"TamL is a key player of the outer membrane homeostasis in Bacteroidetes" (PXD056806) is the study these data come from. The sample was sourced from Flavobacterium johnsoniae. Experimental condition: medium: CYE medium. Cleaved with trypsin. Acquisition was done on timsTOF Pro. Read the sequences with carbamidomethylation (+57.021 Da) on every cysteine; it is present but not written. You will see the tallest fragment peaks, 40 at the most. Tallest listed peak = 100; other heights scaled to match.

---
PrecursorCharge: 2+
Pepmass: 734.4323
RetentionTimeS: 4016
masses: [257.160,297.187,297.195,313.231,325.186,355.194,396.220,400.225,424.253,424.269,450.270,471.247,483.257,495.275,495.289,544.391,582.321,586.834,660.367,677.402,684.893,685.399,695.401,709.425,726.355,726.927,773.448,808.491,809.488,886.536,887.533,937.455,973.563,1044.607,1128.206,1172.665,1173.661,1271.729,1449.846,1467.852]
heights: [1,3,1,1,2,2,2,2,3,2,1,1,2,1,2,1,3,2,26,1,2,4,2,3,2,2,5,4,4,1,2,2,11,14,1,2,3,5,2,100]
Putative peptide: VPVQASLIPSISTR (80%); VPVQASLIPSLSTR (15%)
Identified fragments (best match): 660.37 -> y6, 773.45 -> y7, 886.54 -> y8, 973.56 -> y9, 1044.61 -> y10, 1172.67 -> y11, 586.83 -> y11++, 1271.73 -> y12, 684.89 -> y13++, 424.25 -> b4, 495.29 -> b5, 582.32 -> b6, 695.40 -> b7, 808.49 -> b8, 677.40 -> b7-H2O, 887.53 -> b9-H2O, 1467.85 -> prec, 325.19 -> int(PVQ), 396.22 -> int(PVQA), 483.26 -> int(PVQAS), 1173.66 -> y11 iso1